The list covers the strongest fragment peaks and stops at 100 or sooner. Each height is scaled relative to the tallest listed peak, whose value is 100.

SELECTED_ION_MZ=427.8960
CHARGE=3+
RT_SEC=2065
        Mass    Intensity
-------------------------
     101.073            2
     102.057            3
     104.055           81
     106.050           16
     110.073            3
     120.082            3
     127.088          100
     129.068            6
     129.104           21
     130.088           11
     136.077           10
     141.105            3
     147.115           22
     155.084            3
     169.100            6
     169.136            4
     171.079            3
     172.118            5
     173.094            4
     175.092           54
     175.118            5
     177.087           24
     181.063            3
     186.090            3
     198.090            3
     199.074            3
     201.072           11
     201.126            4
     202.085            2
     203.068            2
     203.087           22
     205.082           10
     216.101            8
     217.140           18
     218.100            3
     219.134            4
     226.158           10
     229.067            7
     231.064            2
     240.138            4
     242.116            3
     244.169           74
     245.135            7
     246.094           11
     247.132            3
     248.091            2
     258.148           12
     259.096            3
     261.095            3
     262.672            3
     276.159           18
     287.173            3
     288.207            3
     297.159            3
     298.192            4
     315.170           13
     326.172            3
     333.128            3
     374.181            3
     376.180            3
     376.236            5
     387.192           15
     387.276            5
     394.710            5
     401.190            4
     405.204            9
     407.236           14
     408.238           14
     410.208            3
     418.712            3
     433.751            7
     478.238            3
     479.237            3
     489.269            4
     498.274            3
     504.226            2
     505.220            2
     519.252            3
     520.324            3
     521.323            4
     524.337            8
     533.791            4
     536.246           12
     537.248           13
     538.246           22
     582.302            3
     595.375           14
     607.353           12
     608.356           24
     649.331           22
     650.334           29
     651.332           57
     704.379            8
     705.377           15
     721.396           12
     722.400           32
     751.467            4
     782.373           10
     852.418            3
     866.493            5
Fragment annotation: immonium E = 102.057, immonium H = 110.073, y1 = 175.118, b2-H2O = 198.090, b2-NH3 = 199.074, b2 = 216.101, y4^2 = 262.672, y2 = 288.207, y5^2 = 298.192, y7^2 = 376.236, y3 = 387.276, y8^2 = 433.751, y9-H2O^2 = 489.269, y9^2 = 498.274, y4 = 524.337, y10^2 = 533.791, y11-NH3^2 = 582.302, y5 = 595.375, y7 = 751.467, y8 = 866.493
Top candidate: TNAEDGVAHVIR (0.90)
PTMs: none | Calculated mass: 1280.6473 Da | Error: +14.7 ppm | Share of listed intensity explained: 9% | Cleavages seen: 9 of 11 | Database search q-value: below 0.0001 | Protein: Sugar-phosphatase (CKN69_08845, A0A7Z8CZP3) | Location: 254-265 | Species: Carnobacterium divergens | Observed mass: 1280.666 Da | Residues whose order the peaks leave open: T1-N2, G6-V7

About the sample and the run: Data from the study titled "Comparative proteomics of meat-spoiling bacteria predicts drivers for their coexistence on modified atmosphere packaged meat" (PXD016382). Sample conditions: material: bacterial cells; medium: meat simulation medium; time: exponential growth phase. Proteolytic enzyme: trypsin. Which instrument and fragmentation? Q Exactive HF-X and HCD.